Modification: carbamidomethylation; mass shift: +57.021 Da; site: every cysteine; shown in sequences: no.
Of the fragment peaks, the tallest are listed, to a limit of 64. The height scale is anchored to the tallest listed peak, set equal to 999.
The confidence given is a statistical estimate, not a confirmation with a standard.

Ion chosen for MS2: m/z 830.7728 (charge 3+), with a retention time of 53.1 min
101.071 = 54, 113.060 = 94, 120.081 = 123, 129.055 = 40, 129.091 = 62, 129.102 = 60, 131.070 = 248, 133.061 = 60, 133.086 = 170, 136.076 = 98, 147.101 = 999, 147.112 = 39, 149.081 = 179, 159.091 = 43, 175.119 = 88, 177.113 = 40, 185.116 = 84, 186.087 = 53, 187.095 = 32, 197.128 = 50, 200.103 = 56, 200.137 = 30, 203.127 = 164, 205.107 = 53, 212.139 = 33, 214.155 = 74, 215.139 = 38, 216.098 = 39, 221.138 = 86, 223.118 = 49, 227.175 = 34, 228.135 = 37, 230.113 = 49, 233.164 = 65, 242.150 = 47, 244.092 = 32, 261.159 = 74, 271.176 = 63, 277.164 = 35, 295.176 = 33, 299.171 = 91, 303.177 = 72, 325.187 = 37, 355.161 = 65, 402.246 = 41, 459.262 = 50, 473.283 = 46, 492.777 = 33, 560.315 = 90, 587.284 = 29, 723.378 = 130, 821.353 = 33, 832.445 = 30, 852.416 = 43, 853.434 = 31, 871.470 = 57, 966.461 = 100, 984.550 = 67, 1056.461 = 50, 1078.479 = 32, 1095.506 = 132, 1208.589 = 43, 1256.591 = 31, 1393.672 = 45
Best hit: LFASQGGPIILGQIENEYSAVQR
Confidence in the match: 99%
Mods: none
Formula: C111H176N30O35
Calculated monoisotopic mass: 2489.2914 Da
Precursor error: +2.1 ppm
Intensity explained: 31%
Bonds covered: 14 of 22
Stretches of unproven order: L1-F2, A3-I9, G12-Q13
Ions assigned:
101.071 = 54 (Q immonium), 113.060 = 94 (?), 120.081 = 123 (F immonium), 129.055 = 40 (?), 129.091 = 62 (?), 129.102 = 60 (?), 131.070 = 248 (?), 133.061 = 60 (?), 133.086 = 170 (?), 136.076 = 98 (Y immonium), 147.101 = 999 (?), 147.112 = 39 (?), 149.081 = 179 (?), 159.091 = 43 (?), 175.119 = 88 (y1), 177.113 = 40 (?), 185.116 = 84 (?), 186.087 = 53 (?), 187.095 = 32 (?), 197.128 = 50 (?), 200.103 = 56 (?), 200.137 = 30 (?), 203.127 = 164 (?), 205.107 = 53 (?), 212.139 = 33 (?), 214.155 = 74 (?), 215.139 = 38 (?), 216.098 = 39 (?), 221.138 = 86 (?), 223.118 = 49 (?), 227.175 = 34 (?), 228.135 = 37 (?), 230.113 = 49 (?), 233.164 = 65 (a2), 242.150 = 47 (?), 244.092 = 32 (?), 261.159 = 74 (b2), 271.176 = 63 (?), 277.164 = 35 (?), 295.176 = 33 (?), 299.171 = 91 (internal-LGQ), 303.177 = 72 (y2), 325.187 = 37 (internal-GGPI), 355.161 = 65 (?), 402.246 = 41 (y3), 459.262 = 50 (?), 473.283 = 46 (y4), 492.777 = 33 (?), 560.315 = 90 (y5), 587.284 = 29 (b6-NH3), 723.378 = 130 (y6), 821.353 = 33 (?), 832.445 = 30 (?), 852.416 = 43 (y7), 853.434 = 31 (?), 871.470 = 57 (b9), 966.461 = 100 (y8), 984.550 = 67 (b10), 1056.461 = 50 (?), 1078.479 = 32 (y9-NH3), 1095.506 = 132 (y9), 1208.589 = 43 (y10), 1256.591 = 31 (?), 1393.672 = 45 (y12)

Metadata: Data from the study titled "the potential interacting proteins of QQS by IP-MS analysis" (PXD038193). The sample derives from Arabidopsis thaliana. Protein cleavage by trypsin. Acquisition: HCD on LTQ.